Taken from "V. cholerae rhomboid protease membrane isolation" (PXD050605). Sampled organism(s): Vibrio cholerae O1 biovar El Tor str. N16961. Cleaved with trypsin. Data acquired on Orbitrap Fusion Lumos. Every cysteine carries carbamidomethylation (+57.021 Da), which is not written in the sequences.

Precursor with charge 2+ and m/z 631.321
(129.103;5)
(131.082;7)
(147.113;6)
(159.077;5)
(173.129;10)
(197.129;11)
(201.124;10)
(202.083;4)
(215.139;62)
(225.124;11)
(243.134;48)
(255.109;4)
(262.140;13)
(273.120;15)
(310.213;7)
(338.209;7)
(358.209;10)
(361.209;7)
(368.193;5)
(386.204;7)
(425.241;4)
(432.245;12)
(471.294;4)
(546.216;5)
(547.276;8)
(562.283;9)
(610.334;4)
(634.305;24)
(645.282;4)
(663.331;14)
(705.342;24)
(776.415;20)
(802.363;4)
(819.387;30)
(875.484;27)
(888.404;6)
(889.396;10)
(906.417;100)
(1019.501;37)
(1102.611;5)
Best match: ELISNASDAVDK
How sure: fairly confident
Other contenders: none found
Monoisotopic mass: 1260.6198 Da | Matched intensity: 73% | Cleavages seen: 10 of 11 | Protein's organism: Vibrio cholerae
Annotated peaks:
- y1-H2O, 129.10
- y1, 147.11
- internal-IS-CO, 173.13
- internal-IS, 201.12
- internal-SN, 202.08
- a2, 215.14
- b2-H2O, 225.12
- b2, 243.13
- y2, 262.14
- b3-H2O, 338.21
- y3, 361.21
- b4-H2O, 425.24
- y4, 432.25
- y5, 547.28
- y6, 634.31
- y7, 705.34
- y8-NH3, 802.36
- y8, 819.39
- y9-H2O, 888.40
- y9-NH3, 889.40
- y9, 906.42
- y10, 1019.50
Further peaks fit a co-eluting peptide: SAGGIVLTGSAAEK, charge 2, m/z 630.84; its peaks: b2 159.08, b4 273.12, b5 386.20, y6 562.28, y7 663.33, y8 776.42, y9 875.48, y12 1102.61